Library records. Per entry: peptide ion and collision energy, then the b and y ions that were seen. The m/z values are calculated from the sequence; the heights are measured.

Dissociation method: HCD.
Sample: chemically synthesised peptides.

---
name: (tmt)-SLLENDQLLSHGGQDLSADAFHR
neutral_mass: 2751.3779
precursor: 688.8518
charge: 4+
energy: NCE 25
moz: [175.119, 265.645, 312.178, 323.159, 358.677, 402.193, 430.286, 459.246, 530.283, 537.594, 543.370, 637.300, 645.310, 672.413, 705.829, 716.347, 749.345, 786.456, 797.425, 803.379, 805.887, 861.455, 862.429, 901.483, 918.968, 975.510, 1019.026, 1029.541, 1142.625]
RelativeIntensity: [12.5, 6.2, 6.2, 6.2, 12.5, 25.0, 6.2, 18.8, 18.8, 6.2, 18.8, 6.2, 37.5, 25.0, 12.5, 31.2, 18.8, 12.5, 6.2, 62.5, 37.5, 12.5, 25.0, 12.5, 100.0, 31.2, 12.5, 18.8, 6.2]
label: ["y1", "y4 2+", "y2", "y5 2+", "y6 2+", "y7 2+", "b2", "y3", "y4", "y15 3+", "b3", "y12 2+", "y5", "b4", "y13 2+", "y6", "y14 2+", "b5", "b13 2+", "y7", "y15 2+", "b14 2+", "y16 2+", "b6", "b15 2+", "b16 2+", "b17 2+", "b7", "b8"]

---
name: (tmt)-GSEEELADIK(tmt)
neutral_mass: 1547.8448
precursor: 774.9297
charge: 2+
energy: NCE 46
moz: [287.192, 374.224, 376.276, 489.360, 503.266, 632.309, 675.424, 761.352, 874.436, 945.473, 1060.500]
RelativeIntensity: [38.0, 35.0, 63.0, 57.0, 60.0, 83.0, 6.0, 100.0, 23.0, 12.0, 28.0]
label: ["b1", "b2", "y1", "y2", "b3", "b4", "y4", "b5", "b6", "b7", "b8"]

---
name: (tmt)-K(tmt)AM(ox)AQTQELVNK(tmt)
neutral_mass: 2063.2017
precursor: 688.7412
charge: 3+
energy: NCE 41
moz: [294.218, 329.736, 376.276, 403.254, 438.772, 490.319, 502.802, 553.326, 587.428, 589.387, 617.355, 658.465, 681.876, 702.471, 738.418, 831.514, 876.538, 959.572, 1060.620, 1188.679, 1259.716]
RelativeIntensity: [8.0, 13.0, 43.0, 10.0, 5.0, 100.0, 13.0, 13.0, 18.0, 76.0, 12.0, 11.0, 20.0, 47.0, 5.0, 38.0, 4.0, 18.0, 19.0, 4.0, 7.0]
label: ["b1 2+", "b2 2+", "y1", "b3 2+", "b4 2+", "y2", "b5 2+", "b6 2+", "b1", "y3", "b7 2+", "b2", "b8 2+", "y4", "b9 2+", "y5", "b4", "y6", "y7", "y8", "y9"]

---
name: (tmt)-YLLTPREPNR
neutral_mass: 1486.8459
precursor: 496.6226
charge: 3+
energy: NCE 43
moz: [175.119, 193.611, 289.162, 384.709, 386.215, 393.234, 435.233, 487.305, 491.775, 506.318, 515.257, 548.317, 551.827, 619.402, 657.374, 720.449, 768.411, 982.543]
RelativeIntensity: [51.0, 1.0, 3.0, 10.0, 56.0, 77.0, 2.0, 9.0, 2.0, 100.0, 14.0, 6.0, 4.0, 38.0, 6.0, 10.0, 2.0, 1.0]
label: ["y1", "y3 2+", "y2", "y6 2+", "y3", "b1", "y7 2+", "b6 2+", "y8 2+", "b2", "y4", "y9 2+", "b7 2+", "b3", "b9 2+", "b4", "y6", "y8"]

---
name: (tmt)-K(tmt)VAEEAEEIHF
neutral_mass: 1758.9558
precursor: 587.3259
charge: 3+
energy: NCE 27
moz: [166.086, 294.218, 303.145, 343.752, 379.270, 416.229, 443.792, 508.313, 543.832, 608.353, 672.874, 729.416, 1344.741]
RelativeIntensity: [2.0, 1.0, 29.0, 2.0, 2.0, 6.0, 3.0, 5.0, 5.0, 17.0, 100.0, 51.0, 2.0]
label: ["y1", "b1 2+", "y2", "b2 2+", "b3 2+", "y3", "b4 2+", "b5 2+", "b6 2+", "b7 2+", "b8 2+", "b9 2+", "b8"]